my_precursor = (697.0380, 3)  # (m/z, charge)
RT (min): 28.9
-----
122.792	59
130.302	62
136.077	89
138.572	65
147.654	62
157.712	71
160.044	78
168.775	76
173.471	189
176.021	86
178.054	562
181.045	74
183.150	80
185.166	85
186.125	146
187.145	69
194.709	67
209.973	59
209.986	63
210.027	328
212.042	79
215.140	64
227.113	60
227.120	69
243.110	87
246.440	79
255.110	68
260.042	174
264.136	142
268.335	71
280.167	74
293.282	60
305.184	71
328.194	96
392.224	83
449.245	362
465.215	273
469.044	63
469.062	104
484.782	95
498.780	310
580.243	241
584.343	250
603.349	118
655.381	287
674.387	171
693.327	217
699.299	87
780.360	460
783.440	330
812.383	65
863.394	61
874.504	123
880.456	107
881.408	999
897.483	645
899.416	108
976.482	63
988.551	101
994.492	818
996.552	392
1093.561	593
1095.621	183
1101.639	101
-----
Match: [Carbamidomethyl]-KLADVAQNVVITSLDC[Carbamidomethyl]GTK, probability 70%; or K[Carbamidomethyl]LADVAQNVVITSLDC[Carbamidomethyl]GTK, probability 20%
These differ only in where the modification sits.
Protein match: DNA-directed RNA polymerase subunit beta' (rpoC, Q1Q127) | Organism: Kuenenia stuttgartiensis
What each peak is, taking the likeliest candidate: b1 at 186.125, internal IT-CO at 187.145, internal IT at 215.140, internal QN at 243.110, y3 at 305.184, b6(2+) at 328.194, b7(2+) at 392.224, b8(2+) at 449.245, y4 at 465.215, b9(2+) at 498.780, y5 at 580.243, b5 at 584.343, b6 at 655.381, y6 at 693.327, y7 at 780.360, b7 at 783.440, y8-H2O at 863.394, b8-NH3 at 880.456, y8 at 881.408, b8 at 897.483, y9-H2O at 976.482, y9 at 994.492, b9 at 996.552, y10 at 1093.561, b10 at 1095.621

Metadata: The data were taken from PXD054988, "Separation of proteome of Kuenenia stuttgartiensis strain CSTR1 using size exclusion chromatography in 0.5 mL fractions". The analysed material came from Candidatus Kuenenia stuttgartensis. Sample conditions: run type: fraction series; strain: CSTR1; material: cell extract; extract: size exclusion fraction F4 (0.5 mL); fraction: F4. Peptides were produced with trypsin as the protease. Spectra were recorded on Orbitrap Fusion using HCD fragmentation.